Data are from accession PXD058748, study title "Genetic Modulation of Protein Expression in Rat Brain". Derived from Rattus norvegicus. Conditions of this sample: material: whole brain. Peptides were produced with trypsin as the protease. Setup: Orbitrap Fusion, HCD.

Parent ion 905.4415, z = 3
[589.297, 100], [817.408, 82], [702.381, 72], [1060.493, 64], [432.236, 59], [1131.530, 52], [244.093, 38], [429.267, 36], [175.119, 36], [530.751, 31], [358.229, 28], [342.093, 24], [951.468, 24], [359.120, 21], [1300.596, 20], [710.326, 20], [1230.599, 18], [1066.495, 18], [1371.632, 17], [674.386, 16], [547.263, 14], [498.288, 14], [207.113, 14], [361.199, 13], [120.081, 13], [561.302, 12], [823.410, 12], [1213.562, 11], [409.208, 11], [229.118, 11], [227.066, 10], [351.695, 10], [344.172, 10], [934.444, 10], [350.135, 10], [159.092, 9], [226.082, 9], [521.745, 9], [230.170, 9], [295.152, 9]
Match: [+229.1629]-QAC[+57.0215]LDQDAVIASFDQLYDAWR
Estimated confidence: confident
Modified residues: a TMT 6/10/11-plex tag on the N-terminus and carbamidomethylation on C3; Molecular formula: C117[13C]4H181N30[15N]O38S; Backbone bonds with an ion: 19 of 20; Protein match: Hyaluronan and proteoglycan link protein 1 (Hapln1, P03994); Residues: 179-199; Organism: Rattus norvegicus; Neutral mass: 2713.303 Da; Order not shown by the fragments: Q6-D7
Labelled peaks: 175.119 is y1 | 361.199 is y2 | 432.236 is y3 | 547.263 is y4 | 710.326 is y5 | 823.410 is y6 | 951.468 is y7 | 1066.495 is y8 | 1213.562 is y9 | 1300.596 is y10 | 1371.632 is y11 | 358.229 is b1 | 429.267 is b2 | 589.297 is b3 | 702.381 is b4 | 817.408 is b5 | 1060.493 is b7 | 1131.530 is b8 | 1230.599 is b9 | 344.172 is y2-17 | 934.444 is y7-17 | 561.302 is a3 | 674.386 is a4 | 229.118 is int. LD | 244.093 is int. DQ | 350.135 is int. SFD | 359.120 is int. DQD | 120.081 is Imm-F | 159.092 is Imm-W | 230.170 is tag ion